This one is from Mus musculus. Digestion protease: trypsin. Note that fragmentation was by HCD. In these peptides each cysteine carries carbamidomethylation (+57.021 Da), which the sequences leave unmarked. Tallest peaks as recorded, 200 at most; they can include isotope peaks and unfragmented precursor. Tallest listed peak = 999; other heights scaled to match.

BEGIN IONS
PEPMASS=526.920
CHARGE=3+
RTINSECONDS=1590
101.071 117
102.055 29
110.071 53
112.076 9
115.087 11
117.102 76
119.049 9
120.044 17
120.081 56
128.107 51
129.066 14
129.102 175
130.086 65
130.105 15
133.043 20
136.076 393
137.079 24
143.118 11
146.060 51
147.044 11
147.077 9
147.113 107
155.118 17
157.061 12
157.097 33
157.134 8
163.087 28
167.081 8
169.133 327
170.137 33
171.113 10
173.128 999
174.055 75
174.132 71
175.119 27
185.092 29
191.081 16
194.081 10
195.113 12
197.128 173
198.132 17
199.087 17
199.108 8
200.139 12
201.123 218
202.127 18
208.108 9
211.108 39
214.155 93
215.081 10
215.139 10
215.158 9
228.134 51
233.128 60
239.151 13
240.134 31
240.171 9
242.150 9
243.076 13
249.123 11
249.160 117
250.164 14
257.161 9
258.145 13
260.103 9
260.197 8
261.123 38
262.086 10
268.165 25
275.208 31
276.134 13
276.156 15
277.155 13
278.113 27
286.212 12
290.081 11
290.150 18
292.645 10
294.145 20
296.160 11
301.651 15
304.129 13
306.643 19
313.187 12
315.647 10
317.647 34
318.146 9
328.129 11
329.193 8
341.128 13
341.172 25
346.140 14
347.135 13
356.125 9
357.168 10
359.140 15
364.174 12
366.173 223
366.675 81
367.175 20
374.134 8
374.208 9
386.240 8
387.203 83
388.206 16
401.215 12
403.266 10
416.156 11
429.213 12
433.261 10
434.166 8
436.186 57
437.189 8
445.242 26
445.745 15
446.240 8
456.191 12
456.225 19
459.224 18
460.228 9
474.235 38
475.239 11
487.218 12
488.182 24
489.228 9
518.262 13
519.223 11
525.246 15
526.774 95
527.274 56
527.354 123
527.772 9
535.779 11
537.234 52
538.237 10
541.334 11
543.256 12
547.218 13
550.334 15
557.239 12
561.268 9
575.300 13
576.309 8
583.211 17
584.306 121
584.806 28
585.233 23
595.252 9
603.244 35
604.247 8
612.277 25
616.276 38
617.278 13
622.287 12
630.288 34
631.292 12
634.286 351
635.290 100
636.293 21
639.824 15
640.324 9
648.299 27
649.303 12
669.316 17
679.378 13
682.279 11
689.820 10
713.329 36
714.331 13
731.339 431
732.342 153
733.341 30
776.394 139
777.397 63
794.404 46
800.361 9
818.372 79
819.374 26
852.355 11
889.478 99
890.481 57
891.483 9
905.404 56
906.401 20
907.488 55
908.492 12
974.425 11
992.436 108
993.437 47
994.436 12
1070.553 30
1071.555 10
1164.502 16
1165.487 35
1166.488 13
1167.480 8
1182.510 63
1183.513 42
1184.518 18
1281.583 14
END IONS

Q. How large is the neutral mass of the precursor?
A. 1577.738 Da, the result of (m/z minus 1.00728) times 3.

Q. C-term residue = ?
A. Lysine (K).

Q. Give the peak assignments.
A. [(173.128, "a(2)"), (731.339, "y(6)"), (634.286, "y(5)"), (169.133, "int(VP-28)"), (366.173, "y(6)^2"), (201.123, "b(2)"), (129.102, "y(1)-18"), (197.128, "int(VP)"), (732.342, "y(6) 13C"), (992.436, "y(9)"), (147.113, "y(1)"), (635.290, "y(5) 13C"), (387.203, "int(PVW[+3.9949])"), (366.675, "y(6)^2 13C"), (818.372, "y(7)"), (174.132, "a(2) 13C"), (130.086, "y(1)-17"), (1182.510, "y(10)"), (436.186, "y(3)"), (905.404, "y(8)"), (537.234, "y(4)"), (993.437, "y(9) 13C"), (1183.513, "y(10) 13C"), (616.276, "y(5)-18"), (474.235, "int(PVW[+3.9949]S)"), (713.329, "y(6)-18"), (1165.487, "y(10)-17"), (317.647, "y(5)^2"), (157.097, "int(SP-28)"), (170.137, "int(VP-28) 13C"), (733.341, "y(6) 13C2"), (102.055, "E immonium"), (185.092, "int(SP)"), (648.299, "int(PVW[+3.9949]SSS)"), (278.113, "int(W[+3.9949]S)"), (819.374, "y(7) 13C"), (488.182, "int(PTCE)"), (585.233, "int(PPTCE)"), (636.293, "y(5) 13C2"), (133.043, "C(cam) immonium"), (906.401, "y(8) 13C"), (367.175, "y(6)^2 13C2"), (290.150, "int(VW[+3.9949])"), (202.127, "b(2) 13C"), (1184.518, "y(10) 13C2"), (198.132, "int(VP) 13C"), (1164.502, "y(10)-18"), (388.206, "int(PVW[+3.9949]) 13C"), (276.156, "y(2)"), (359.140, "int(PTC)"), (130.105, "y(1)-18 13C"), (1281.583, "y(11)"), (341.128, "int(PTC-18)"), (714.331, "y(6)-18 13C"), (258.145, "y(2)-18"), (1166.488, "y(10)-17 13C"), (617.278, "y(5)-18 13C"), (456.191, "int(PPTC)"), (994.436, "y(9) 13C2"), (649.303, "int(PVW[+3.9949]SSS) 13C"), (195.113, "int(PP)"), (290.081, "int(CE)"), (475.239, "int(PVW[+3.9949]S) 13C"), (296.160, "int(PPT)"), (519.223, "y(4)-18"), (974.425, "y(9)-18"), (357.168, "y(6)-18^2"), (689.820, "y(12)^2"), (262.086, "int(TC)"), (171.113, "int(PT-28)"), (538.237, "y(4) 13C"), (260.103, "int(W[+3.9949]S-18)"), (800.361, "y(7)-18"), (561.268, "int(PVW[+3.9949]SS)"), (318.146, "y(5)^2 13C"), (167.081, "int(SP-18)"), (199.108, "int(PT)"), (437.189, "y(3) 13C")]

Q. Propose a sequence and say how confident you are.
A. TVPVW[+3.9949]SSSPPTCEK - fairly confident

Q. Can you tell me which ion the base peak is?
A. For m/z 173.128, the assignment is a(2): the first 2 residues (TV), charge 1+, minus CO.